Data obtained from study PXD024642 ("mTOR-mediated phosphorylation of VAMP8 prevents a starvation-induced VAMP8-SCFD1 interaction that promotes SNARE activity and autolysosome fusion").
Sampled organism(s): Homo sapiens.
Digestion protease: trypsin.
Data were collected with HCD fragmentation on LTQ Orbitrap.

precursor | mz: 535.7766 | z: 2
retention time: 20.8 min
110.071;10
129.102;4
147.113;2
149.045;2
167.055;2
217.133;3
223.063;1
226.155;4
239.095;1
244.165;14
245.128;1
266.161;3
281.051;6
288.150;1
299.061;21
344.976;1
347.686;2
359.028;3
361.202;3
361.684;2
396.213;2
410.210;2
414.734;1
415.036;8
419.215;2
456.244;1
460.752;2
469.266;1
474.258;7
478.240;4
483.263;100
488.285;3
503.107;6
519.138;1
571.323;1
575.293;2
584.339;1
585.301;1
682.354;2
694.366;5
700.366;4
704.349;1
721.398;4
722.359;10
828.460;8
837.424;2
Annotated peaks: 147.113 is y1+ +K, 244.165 is y2+ +P, 488.285 is y4+ +PF, 266.161 is b2+ +HK, 129.102 is y1-H2O+, 226.155 is y2-H2O+, 110.071 is H immonium
Match: HKEM(+57.02)PFPK (prob. 30%); else HKE(+57.02)MPFPK (prob. 5%); else anything else (prob. 65%)